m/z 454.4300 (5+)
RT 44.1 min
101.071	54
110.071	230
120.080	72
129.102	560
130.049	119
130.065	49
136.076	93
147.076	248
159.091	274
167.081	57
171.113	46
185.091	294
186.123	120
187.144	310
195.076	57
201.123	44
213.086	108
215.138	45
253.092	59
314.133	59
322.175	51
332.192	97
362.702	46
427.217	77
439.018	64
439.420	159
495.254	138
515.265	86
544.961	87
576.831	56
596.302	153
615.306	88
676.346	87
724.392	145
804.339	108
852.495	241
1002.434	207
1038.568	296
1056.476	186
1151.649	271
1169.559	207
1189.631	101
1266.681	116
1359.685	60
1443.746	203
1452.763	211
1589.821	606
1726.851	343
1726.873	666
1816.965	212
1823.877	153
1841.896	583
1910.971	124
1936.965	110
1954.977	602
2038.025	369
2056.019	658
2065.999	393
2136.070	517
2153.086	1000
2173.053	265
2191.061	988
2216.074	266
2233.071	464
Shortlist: {"DPTLDHHWDLWKKTYGKQ": "99%"}
Modified residues: none; Error: +0.6 ppm; Bonds covered: 16 of 17; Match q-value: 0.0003; Taxon: Bos taurus
Fragment matches:
| m/z | ion |
|---|---|
| 101.071 | Q immonium |
| 110.071 | H immonium |
| 130.049 | y1-17 |
| 136.076 | Y immonium |
| 147.076 | y1 |
| 159.091 | W immonium |
| 185.091 | a2 |
| 186.123 | int. GK |
| 187.144 | int. TL-28 |
| 195.076 | b2-18 |
| 213.086 | b2 |
| 215.138 | int. TL |
| 253.092 | int. DH |
| 314.133 | b3 |
| 332.192 | y3 |
| 362.702 | y6^2 |
| 427.217 | b4 |
| 495.254 | y4 |
| 596.302 | y5 |
| 724.392 | y6 |
| 852.495 | y7 |
| 1002.434 | b8 |
| 1038.568 | y8 |
| 1151.649 | y9 |
| 1266.681 | y10 |
| 1452.763 | y11 |
| 1589.821 | y12 |
| 1726.873 | y13 |
| 1823.877 | y14-18 |
| 1841.896 | y14 |
| 1954.977 | y15 |
| 2038.025 | y16-18 |
| 2056.019 | y16 |
| 2136.070 | y17-17 |
| 2153.086 | y17 |

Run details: The specimen is from Bos taurus. Undigested sample; no protease applied.